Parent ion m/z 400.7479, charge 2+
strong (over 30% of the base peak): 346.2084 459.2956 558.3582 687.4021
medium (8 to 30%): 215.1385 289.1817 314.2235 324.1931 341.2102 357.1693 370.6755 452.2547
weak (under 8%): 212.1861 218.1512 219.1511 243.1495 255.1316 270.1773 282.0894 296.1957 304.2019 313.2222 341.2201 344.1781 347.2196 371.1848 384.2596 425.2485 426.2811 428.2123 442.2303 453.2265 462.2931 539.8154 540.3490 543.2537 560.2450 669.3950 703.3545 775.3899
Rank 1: IEVLGAAK, very strong
Modifications: none
Formula: C36H65N9O11
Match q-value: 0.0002
Source protein: Periplasmic multidrug efflux lipoprotein (CCNA_01261, A0A0H3C6X3)
Protein's organism: Caulobacter vibrioides
Residues whose order the peaks leave open: A7-K8
Fragment annotation: a2 at 215.1385 | y2 at 218.1512 | y3 at 289.1817 | b3-H2O at 324.1931 | int VLGA at 341.2201 | y4 at 346.2084 | y5 at 459.2956 | y6 at 558.3582 | y7-H2O at 669.3950 | y7 at 687.4021

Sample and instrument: organism=Caulobacter vibrioides NA1000. Recorded for this sample: strain: NA1000; material: whole cells. Proteins were proteolysed with trypsin. Spectrometer: timsTOF Pro.